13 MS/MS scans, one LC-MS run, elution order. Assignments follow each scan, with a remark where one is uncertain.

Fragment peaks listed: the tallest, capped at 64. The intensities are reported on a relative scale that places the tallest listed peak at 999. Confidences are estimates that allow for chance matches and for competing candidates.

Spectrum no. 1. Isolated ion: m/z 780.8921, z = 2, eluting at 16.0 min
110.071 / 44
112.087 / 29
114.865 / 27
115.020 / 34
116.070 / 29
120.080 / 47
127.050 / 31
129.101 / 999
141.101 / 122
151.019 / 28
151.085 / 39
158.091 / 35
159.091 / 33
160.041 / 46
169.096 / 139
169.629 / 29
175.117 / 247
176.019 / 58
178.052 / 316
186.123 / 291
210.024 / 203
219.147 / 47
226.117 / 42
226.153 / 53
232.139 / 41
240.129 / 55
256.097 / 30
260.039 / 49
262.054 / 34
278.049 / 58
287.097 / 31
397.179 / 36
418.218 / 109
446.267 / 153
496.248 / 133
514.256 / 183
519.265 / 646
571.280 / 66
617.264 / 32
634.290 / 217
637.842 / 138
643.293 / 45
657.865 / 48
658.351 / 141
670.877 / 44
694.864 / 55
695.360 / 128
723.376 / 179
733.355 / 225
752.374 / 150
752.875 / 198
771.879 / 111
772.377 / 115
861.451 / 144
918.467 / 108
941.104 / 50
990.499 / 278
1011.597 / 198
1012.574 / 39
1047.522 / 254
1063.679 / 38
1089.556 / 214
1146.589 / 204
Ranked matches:
  DGGGKVEK(cam)VDTWGR, 35%
  something else, 65%
Neutral mass: 1559.770 Da
Matched peaks:
- 519.265: y4
- 1047.522: y8
- 175.117: y1
- 733.355: y6
- 634.290: y5
- 1146.589: y9
- 514.256: b6
- 723.376: y13²⁺
- 637.842: y10²⁺
- 496.248: b6-H2O
- 772.377: prec-NH3²⁺
- 771.879: prec-H2O²⁺
- 418.218: y3
- 918.467: y7
- 694.864: y12²⁺
- 643.293: b7
- 232.139: y2
- 397.179: b5-H2O
- 158.091: y1-NH3
- 159.091: immonium W
- 617.264: y5-NH3
- 287.097: b4
- 112.087: immonium R-NH3

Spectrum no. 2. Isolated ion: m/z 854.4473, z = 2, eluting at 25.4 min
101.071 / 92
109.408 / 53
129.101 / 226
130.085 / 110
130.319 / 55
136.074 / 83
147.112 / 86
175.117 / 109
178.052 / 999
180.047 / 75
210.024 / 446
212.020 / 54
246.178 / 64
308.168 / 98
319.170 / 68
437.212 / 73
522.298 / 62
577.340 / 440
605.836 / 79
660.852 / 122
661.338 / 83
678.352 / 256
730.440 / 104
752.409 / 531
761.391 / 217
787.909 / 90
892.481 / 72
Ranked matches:
  (cam)-IHEIQTIEQANQVK, 25%
  IH(cam)EIQTIEQANQVK, 10%
  something else, 65%
The doubt is over which residue is modified.
Neutral mass: 1706.880 Da
Matched peaks (best match):
- 678.352: b5
- 129.101: y1-H2O
- 761.391: b6-H2O
- 130.085: y1-NH3
- 308.168: b2
- 101.071: immonium Q
- 147.112: y1
- 437.212: b3
- 892.481: b7
- 246.178: y2

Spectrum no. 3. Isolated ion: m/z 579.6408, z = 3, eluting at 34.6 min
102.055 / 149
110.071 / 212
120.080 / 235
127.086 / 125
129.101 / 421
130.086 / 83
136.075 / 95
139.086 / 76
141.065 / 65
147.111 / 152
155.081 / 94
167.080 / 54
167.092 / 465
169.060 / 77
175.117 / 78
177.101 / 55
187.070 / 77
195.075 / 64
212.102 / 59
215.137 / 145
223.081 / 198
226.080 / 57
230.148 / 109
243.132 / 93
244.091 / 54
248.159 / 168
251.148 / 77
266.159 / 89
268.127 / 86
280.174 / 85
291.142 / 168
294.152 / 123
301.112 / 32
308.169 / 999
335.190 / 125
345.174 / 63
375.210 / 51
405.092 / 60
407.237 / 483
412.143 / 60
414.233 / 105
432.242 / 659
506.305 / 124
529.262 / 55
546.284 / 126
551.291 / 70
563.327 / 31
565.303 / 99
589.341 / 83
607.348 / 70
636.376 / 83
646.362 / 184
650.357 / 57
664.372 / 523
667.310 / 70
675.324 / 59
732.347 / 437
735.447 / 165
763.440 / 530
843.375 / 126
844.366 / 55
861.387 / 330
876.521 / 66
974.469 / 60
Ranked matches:
  (cam)-IHVVTGVIEGENPSTK, 65%
  IH(cam)VVTGVIEGENPSTK, 10%
  something else, 25%
The doubt is over which residue is modified.
Neutral mass: 1735.901 Da
Matched peaks (best match):
- 308.169: b2
- 432.242: y4
- 763.440: b7
- 664.372: b6
- 407.237: b3
- 732.347: y7
- 129.101: y1-H2O
- 861.387: y8
- 110.071: immonium H
- 646.362: b6-H2O
- 248.159: y2
- 735.447: a7
- 147.111: y1
- 102.055: immonium E
- 215.137: internal IE-CO
- 843.375: y8-H2O
- 546.284: y5
- 335.190: y3
- 506.305: b4
- 230.148: y2-H2O
- 414.233: y4-H2O
- 243.132: internal IE
- 280.174: a2
- 636.376: a6
- 130.086: y1-NH3
- 589.341: b5-H2O
- 187.070: internal EG
- 169.060: internal EG-H2O
- 607.348: b5
- 876.521: b8
- 974.469: y9
- 212.102: internal NP
- 675.324: y6
- 226.080: internal EN-H2O
- 529.262: y5-NH3
- 844.366: y8-NH3
- 244.091: internal EN
- 301.112: internal GEN

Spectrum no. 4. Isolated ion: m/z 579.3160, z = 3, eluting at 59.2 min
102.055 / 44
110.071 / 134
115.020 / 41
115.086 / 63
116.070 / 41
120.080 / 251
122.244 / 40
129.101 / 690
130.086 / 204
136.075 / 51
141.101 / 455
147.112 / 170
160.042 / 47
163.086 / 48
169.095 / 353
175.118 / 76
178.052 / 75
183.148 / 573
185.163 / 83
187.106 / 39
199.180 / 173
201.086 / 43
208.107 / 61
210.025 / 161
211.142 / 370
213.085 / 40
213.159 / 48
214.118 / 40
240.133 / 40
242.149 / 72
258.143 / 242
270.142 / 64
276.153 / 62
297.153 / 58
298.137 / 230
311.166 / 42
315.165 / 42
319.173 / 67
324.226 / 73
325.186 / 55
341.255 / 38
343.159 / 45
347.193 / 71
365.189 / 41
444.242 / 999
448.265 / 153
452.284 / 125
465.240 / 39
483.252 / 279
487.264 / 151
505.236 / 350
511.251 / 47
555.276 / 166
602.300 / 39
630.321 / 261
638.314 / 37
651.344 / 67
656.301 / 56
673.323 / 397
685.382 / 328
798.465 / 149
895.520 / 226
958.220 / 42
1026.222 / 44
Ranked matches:
  (carb)-FKGEPAPAPLLQPAEK, 90%
Species: Streptomyces coelicolor
Neutral mass: 1734.926 Da
Order not shown by the fragments: F1-K2, G3-E4, P5-A6, P7-A8, L11-Q12
Matched peaks:
- 444.242: y4
- 129.101: y1-H2O
- 183.148: internal PL-CO
- 141.101: internal PA-CO
- 673.323: b6
- 211.142: internal PL
- 169.095: internal PA
- 505.236: b4
- 685.382: y6
- 120.080: immonium F
- 258.143: y2-H2O
- 298.137: internal EPA
- 895.520: y8
- 130.086: y1-NH3
- 147.112: y1
- 555.276: y5-NH3
- 448.265: y8²⁺
- 798.465: y7
- 452.284: internal PLLQ
- 324.226: internal PLL
- 242.149: internal LQ
- 347.193: y3
- 319.173: b2
- 276.153: y2
- 297.153: internal QPA
- 656.301: b6-NH3
- 163.086: a1
- 102.055: immonium E
- 201.086: internal AE
- 315.165: internal KGE
- 240.133: internal APA

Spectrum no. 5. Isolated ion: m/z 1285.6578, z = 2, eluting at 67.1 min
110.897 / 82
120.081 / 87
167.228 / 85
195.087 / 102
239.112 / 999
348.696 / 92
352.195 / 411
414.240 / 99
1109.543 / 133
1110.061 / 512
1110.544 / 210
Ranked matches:
  THIPVFVTESMVGHKLGEFSPTR with an M+1 precursor, 60%
  something else, 40%
Neutral mass: 2569.301 Da (M+1 peak)
Matched peaks:
- 239.112: b2
- 352.195: b3
- 195.087: internal GH
- 120.081: immonium F

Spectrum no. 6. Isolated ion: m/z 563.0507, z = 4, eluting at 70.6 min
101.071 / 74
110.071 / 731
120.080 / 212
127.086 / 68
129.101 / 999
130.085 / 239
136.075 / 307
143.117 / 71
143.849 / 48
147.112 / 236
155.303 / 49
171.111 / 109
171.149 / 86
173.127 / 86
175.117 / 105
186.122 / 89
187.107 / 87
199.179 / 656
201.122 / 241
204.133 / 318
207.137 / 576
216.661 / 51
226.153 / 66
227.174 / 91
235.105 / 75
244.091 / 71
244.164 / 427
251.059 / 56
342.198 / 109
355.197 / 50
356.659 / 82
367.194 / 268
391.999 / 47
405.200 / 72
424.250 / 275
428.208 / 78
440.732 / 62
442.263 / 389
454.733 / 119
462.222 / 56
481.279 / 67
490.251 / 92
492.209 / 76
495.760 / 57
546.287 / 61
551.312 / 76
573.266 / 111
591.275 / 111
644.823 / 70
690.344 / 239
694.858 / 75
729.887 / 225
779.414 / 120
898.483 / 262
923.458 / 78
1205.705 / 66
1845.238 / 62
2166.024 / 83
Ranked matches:
  M(ox)DKTVVVAVEDRVTHALYGK with an M+2 precursor, 90%
Species: Streptomyces coelicolor
Neutral mass: 2248.174 Da (M+2 peak)
Order not shown by the fragments: M1-T4, V7-V9, E10-V13, T14-H15, A16-L17
Matched peaks:
- 129.101: y1-H2O
- 110.071: immonium H
- 204.133: y2
- 136.075: immonium Y
- 367.194: y3
- 690.344: b6
- 130.085: y1-NH3
- 147.112: y1
- 729.887: b13²⁺
- 779.414: y14²⁺
- 591.275: b5
- 573.266: b5-H2O
- 186.122: y2-H2O
- 187.107: y2-NH3
- 428.208: b4-CH4SO
- 492.209: b4
- 551.312: y5
- 644.823: y11²⁺

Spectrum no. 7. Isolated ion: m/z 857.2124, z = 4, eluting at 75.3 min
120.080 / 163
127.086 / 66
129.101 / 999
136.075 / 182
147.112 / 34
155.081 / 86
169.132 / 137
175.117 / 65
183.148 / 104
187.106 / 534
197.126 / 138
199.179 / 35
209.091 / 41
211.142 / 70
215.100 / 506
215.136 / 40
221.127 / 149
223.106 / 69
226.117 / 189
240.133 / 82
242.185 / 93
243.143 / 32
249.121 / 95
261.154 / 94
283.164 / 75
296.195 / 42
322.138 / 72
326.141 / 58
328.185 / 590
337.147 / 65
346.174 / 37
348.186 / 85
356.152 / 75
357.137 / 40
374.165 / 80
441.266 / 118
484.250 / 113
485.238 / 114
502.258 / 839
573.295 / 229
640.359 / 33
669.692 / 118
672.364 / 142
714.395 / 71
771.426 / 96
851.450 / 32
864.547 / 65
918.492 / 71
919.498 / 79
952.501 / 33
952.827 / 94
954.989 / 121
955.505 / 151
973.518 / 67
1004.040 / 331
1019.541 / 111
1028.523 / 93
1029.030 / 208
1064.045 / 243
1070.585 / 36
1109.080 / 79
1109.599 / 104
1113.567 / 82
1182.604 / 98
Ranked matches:
  DVLLKPVVSEKSYALLDENKYTFVVAPGSNK with an M+2 precursor, 95%
Species: Streptomyces coelicolor
Neutral mass: 3424.820 Da (M+2 peak)
Order not shown by the fragments: D1-V2, P6-V8, S9-K20, P27-G28
Matched peaks:
- 129.101: y1-H2O
- 502.258: y5
- 328.185: b3
- 187.106: a2
- 215.100: b2
- 573.295: y6
- 226.117: internal APG
- 136.075: immonium Y
- 120.080: immonium F
- 221.127: internal TF-CO
- 672.364: y7
- 197.126: internal PV
- 169.132: internal PV-CO
- 441.266: b4
- 485.238: y5-NH3
- 484.250: y5-H2O
- 1019.541: y10
- 1182.604: y11
- 771.426: y8
- 249.121: internal TF
- 952.827: y26³⁺ M+1
- 261.154: y2
- 242.185: internal LK
- 155.081: internal PG
- 348.186: y3
- 919.498: y9 M+1
- 356.152: internal PGSN
- 322.138: internal SYA
- 918.492: y9
- 127.086: internal PG-CO
- 864.547: b8
- 296.195: internal PVV
- 1070.585: y29³⁺
- 147.112: y1
- 952.501: y26³⁺
- 640.359: internal PVVSEK
- 243.143: y2-H2O

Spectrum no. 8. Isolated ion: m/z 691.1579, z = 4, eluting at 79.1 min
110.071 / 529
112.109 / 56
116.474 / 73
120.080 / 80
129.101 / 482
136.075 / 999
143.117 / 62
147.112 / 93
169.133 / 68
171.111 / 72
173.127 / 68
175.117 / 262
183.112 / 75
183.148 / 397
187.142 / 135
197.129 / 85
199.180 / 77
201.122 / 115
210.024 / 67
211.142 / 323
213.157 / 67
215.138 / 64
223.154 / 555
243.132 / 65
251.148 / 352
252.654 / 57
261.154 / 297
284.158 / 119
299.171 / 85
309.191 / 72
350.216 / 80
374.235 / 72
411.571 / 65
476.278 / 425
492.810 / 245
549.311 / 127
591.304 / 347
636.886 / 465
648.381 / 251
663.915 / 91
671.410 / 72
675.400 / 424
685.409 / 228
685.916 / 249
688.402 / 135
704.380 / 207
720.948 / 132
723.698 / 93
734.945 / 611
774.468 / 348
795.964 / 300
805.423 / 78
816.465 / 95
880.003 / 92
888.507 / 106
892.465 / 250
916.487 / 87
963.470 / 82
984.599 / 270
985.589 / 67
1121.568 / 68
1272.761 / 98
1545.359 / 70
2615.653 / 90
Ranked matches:
  KGPAPKRPVIIDPVYGSPLVTSLINK with an M+2 precursor, 90%
Species: Streptomyces coelicolor
Neutral mass: 2760.602 Da (M+2 peak)
Order not shown by the fragments: K1-D12, G16-S17, P18-L19, T21-L23
Matched peaks:
- 136.075: immonium Y
- 734.945: b14²⁺
- 129.101: y1-H2O
- 636.886: b12²⁺
- 675.400: y6
- 774.468: y7
- 261.154: y2
- 984.599: y9
- 685.916: b13²⁺ M+1
- 492.810: y9²⁺
- 685.409: b13²⁺
- 888.507: b17²⁺
- 1272.761: b12
- 816.465: b15²⁺
- 147.112: y1
- 880.003: b17-NH3²⁺
- 374.235: y3

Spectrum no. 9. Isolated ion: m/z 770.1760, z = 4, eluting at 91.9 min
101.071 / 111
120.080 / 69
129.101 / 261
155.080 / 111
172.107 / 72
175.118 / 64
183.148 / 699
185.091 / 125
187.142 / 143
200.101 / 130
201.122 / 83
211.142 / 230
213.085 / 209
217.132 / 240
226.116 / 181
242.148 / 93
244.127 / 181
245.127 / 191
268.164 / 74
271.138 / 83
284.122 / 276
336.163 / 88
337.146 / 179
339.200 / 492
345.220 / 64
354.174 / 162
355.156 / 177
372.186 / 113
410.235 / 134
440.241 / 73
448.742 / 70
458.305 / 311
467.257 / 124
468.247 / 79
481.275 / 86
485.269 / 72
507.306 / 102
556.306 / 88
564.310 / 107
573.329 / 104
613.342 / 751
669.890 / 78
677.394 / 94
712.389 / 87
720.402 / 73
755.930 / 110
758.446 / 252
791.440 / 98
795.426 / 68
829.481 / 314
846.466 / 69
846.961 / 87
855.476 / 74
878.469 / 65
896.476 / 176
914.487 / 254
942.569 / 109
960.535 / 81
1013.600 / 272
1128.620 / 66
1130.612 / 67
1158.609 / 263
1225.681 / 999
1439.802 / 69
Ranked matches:
  KLAQN(deam)GVTTPFPIQAATIPDALAGKDILGR, 90%
  KLAQ(deam)NGVTTPFPIQAATIPDALAGKDILGR, 5%
The doubt is over which residue is modified.
Species: Streptomyces coelicolor
Neutral mass: 3076.675 Da
Order not shown by the fragments: K1-N5, G6-V7, P10-F11, P12-I13, G24-K25, L28-G29
Matched peaks (best match):
- 1225.681: y12
- 613.342: y12²⁺
- 183.148: internal PI-CO
- 339.200: internal PIQ
- 829.481: y8
- 458.305: y4
- 284.122: internal PDA
- 1013.600: y10
- 1158.609: b11
- 914.487: b9
- 758.446: y7
- 217.132: internal PF-CO
- 211.142: internal PI
- 213.085: internal PD
- 245.127: internal PF
- 244.127: internal KD
- 896.476: b9-H2O
- 410.235: internal PIQA
- 200.101: internal AQ
- 185.091: internal PD-CO
- 372.186: internal QAAT
- 101.071: immonium Q
- 755.930: y15²⁺
- 942.569: y9
- 573.329: y5
- 507.306: y10²⁺
- 791.440: y16²⁺
- 242.148: internal IQ
- 556.306: b5
- 712.389: b7
- 846.961: y17-NH3²⁺
- 481.275: internal PIQAA
- 201.122: internal VT
- 271.138: internal QAA
- 960.535: y19²⁺
- 669.890: y13²⁺
- 855.476: y17²⁺
- 720.402: y14²⁺
- 172.107: internal AQ-CO
- 448.742: b9-H2O²⁺
- 846.466: y17-H2O²⁺
- 1439.802: y14
- 120.080: immonium F
- 795.426: b8-H2O
- 1130.612: a11
- 1128.620: y11
- 175.118: y1
- 345.220: y3

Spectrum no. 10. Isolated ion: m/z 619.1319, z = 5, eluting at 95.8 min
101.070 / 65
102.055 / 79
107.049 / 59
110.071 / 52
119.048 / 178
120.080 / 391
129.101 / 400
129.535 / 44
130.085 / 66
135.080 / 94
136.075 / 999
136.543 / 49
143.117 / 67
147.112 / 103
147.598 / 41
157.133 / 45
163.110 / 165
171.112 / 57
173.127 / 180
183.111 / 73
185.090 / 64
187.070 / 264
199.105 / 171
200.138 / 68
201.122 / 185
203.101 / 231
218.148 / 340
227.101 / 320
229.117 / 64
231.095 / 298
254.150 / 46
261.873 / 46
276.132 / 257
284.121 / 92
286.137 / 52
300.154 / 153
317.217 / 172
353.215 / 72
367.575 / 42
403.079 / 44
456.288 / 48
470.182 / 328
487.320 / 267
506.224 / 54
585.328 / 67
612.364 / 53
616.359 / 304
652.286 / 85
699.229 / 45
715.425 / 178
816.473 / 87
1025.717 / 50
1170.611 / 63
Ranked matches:
  TEFQVVNLDKLAALYPEGGEVTVEGLVAK with an M+2 precursor, 90%
Species: Streptomyces coelicolor
Neutral mass: 3090.623 Da (M+2 peak)
Order not shown by the fragments: T1-E2, F3-Q4, V5-V21, G25-L26
Matched peaks:
- 136.075: immonium Y
- 129.101: y1-H2O
- 120.080: immonium F
- 218.148: y2
- 470.182: internal PEGGE
- 227.101: internal PE
- 616.359: y6
- 231.095: b2
- 487.320: y5
- 187.070: internal EG
- 276.132: internal FQ
- 203.101: a2
- 201.122: y2-NH3
- 715.425: y7
- 317.217: y3
- 199.105: internal PE-CO
- 300.154: internal EGL
- 147.112: y1
- 284.121: internal PEG
- 816.473: y8
- 102.055: immonium E
- 200.138: y2-H2O
- 143.117: internal GL-CO
- 130.085: y1-NH3
- 101.070: immonium Q
- 229.117: internal LD
- 171.112: internal GL
- 506.224: b4
- 286.137: internal GEV

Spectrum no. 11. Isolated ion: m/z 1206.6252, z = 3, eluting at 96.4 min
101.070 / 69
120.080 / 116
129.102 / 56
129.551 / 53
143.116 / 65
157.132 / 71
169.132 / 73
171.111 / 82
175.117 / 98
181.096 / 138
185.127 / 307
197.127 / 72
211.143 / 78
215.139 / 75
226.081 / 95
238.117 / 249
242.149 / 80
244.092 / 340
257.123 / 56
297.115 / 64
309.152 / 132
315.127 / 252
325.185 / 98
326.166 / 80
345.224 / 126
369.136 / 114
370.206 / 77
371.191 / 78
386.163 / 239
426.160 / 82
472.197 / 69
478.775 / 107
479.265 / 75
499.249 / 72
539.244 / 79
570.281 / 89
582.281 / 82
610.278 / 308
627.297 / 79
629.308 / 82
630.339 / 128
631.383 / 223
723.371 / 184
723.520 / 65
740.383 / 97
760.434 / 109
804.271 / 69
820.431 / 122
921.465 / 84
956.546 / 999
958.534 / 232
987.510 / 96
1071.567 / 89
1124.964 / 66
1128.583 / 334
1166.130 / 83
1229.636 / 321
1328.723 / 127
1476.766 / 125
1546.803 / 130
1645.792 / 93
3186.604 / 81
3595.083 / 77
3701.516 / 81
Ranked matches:
  IAANEAGITLDDQLFAGPTAVAFVTGDPVESAKGLR with an M+3 precursor, 90%
Species: Streptomyces coelicolor
Neutral mass: 3616.854 Da (M+3 peak)
Order not shown by the fragments: I1-A2, A3-N4, T9-V21, A22-F23, P28-V29, S31-K33, G34-L35
Matched peaks:
- 956.546: y9
- 244.092: internal NE
- 1128.583: y11
- 1229.636: y12
- 610.278: b7-NH3
- 185.127: b2
- 315.127: internal ANE
- 386.163: internal AANE
- 631.383: y6
- 723.371: b8-NH3
- 1546.803: y15
- 1328.723: y13
- 345.224: y3
- 120.080: immonium F
- 760.434: y7
- 478.775: y9²⁺
- 175.117: y1
- 740.383: b8
- 226.081: internal NE-H2O
- 1071.567: y10
- 570.281: b6
- 171.111: internal GI
- 242.149: internal QL
- 326.166: internal PVE
- 627.297: b7
- 371.191: internal EAGI
- 370.206: b4
- 215.139: internal IT
- 169.132: internal PV-CO
- 197.127: internal PV
- 499.249: b5
- 157.132: a2
- 101.070: immonium Q
- 472.197: internal LDDQ
- 143.116: internal GI-CO
- 297.115: internal ANE-H2O
- 257.123: internal AAN

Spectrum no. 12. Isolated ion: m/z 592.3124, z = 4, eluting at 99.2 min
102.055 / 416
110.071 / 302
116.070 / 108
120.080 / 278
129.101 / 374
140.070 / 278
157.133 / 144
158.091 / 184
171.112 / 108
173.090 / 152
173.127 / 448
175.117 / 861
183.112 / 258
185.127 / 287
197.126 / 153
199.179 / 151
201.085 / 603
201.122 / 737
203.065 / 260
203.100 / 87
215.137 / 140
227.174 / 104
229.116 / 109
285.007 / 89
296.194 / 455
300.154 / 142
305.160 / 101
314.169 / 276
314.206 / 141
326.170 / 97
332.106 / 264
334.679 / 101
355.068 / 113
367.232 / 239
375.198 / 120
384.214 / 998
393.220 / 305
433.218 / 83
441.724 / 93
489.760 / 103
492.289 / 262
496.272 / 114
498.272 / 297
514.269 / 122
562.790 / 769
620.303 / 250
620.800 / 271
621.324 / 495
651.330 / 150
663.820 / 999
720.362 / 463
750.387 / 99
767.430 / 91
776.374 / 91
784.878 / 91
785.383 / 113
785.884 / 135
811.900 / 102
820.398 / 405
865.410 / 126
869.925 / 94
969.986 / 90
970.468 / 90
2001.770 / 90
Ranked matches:
  LSLLAEVAELSDEIDVHRAER with an M+1 precursor, 99%
Species: Streptomyces coelicolor
Neutral mass: 2365.220 Da (M+1 peak)
Order not shown by the fragments: L1-S2, A5-E6, H17-R18, A19-E20
Matched peaks:
- 663.820: y11²⁺
- 384.214: y6²⁺
- 175.117: y1
- 562.790: y9²⁺
- 201.122: b2
- 201.085: internal AE
- 720.362: y12²⁺
- 296.194: b3-H2O
- 173.127: a2
- 102.055: immonium E
- 820.398: y14²⁺
- 110.071: immonium H
- 498.272: y8²⁺
- 185.127: internal LA
- 314.169: internal LAE
- 620.800: y10²⁺ M+1
- 332.106: internal SDE
- 203.065: internal SD
- 183.112: b2-H2O
- 620.303: y10²⁺
- 158.091: y1-NH3
- 173.090: internal AE-CO
- 199.179: internal LL-CO
- 651.330: y5-NH3
- 157.133: internal LA-CO
- 300.154: internal AEV
- 314.206: b3
- 785.884: y13²⁺ M+2
- 865.410: y7-NH3
- 514.269: y4-NH3
- 375.198: y3
- 785.383: y13²⁺ M+1
- 229.116: internal EV
- 171.112: internal VA
- 227.174: internal LL
- 489.760: y8-NH3²⁺
- 811.900: y14-NH3²⁺
- 334.679: y5²⁺
- 750.387: y6-NH3
- 326.170: y5-NH3²⁺
- 869.925: y15²⁺
- 441.724: y7²⁺
- 784.878: y13²⁺
- 767.430: y6
- 776.374: y13-NH3²⁺
- 969.986: y17²⁺
- 433.218: y7-NH3²⁺

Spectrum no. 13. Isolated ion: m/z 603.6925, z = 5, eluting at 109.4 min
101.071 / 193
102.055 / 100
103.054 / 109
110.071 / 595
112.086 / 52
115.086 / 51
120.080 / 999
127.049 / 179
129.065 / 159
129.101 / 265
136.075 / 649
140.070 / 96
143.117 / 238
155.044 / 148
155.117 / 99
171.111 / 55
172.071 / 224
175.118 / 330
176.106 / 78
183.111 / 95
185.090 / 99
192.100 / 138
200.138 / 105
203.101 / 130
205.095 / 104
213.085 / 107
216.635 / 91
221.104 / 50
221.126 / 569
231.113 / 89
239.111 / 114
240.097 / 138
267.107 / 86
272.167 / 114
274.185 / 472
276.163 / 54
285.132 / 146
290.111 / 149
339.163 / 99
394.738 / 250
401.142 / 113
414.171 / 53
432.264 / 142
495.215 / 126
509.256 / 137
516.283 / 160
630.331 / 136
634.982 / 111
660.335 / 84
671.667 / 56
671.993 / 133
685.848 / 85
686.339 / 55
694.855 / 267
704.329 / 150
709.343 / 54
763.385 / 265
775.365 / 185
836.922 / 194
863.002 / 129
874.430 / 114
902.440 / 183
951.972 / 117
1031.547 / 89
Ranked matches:
  GNYTFGLTEQVMFHEIDQDKIDRTR with an M+1 precursor, 98%
Species: Streptomyces coelicolor
Neutral mass: 3013.426 Da (M+1 peak)
Order not shown by the fragments: G1-N2, Y3-Q10, I16-D17, Q18-D19, K20-D22
Matched peaks:
- 120.080: immonium F
- 136.075: immonium Y
- 110.071: immonium H
- 175.118: y1
- 694.855: y11²⁺
- 763.385: y12²⁺
- 394.738: y6²⁺
- 143.117: internal GL-CO
- 172.071: b2
- 836.922: y13²⁺
- 101.071: immonium Q
- 902.440: y14²⁺
- 516.283: y8²⁺
- 155.044: b2-NH3
- 285.132: internal FH
- 432.264: y3
- 509.256: y12³⁺
- 630.331: y10²⁺
- 495.215: internal HEID
- 951.972: y15²⁺
- 239.111: internal HE-CO
- 634.982: y15³⁺
- 205.095: internal FG
- 102.055: immonium E
- 216.635: y3²⁺
- 231.113: internal VM
- 1031.547: y8
- 267.107: internal HE
- 685.848: y11-H2O²⁺
- 171.111: internal GL
- 686.339: y11-NH3²⁺
- 276.163: y2
- 414.171: internal FHE
- 112.086: immonium R-NH3

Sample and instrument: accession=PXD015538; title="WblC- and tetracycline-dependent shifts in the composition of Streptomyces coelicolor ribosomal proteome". Sample from Streptomyces coelicolor A3(2). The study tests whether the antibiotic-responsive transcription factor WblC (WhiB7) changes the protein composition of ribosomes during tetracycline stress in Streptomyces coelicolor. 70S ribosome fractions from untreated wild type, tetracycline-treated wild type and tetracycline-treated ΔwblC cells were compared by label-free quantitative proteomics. The proteins underwent trypsin digestion. The spectra come from Q Exactive, and fragmentation was by HCD.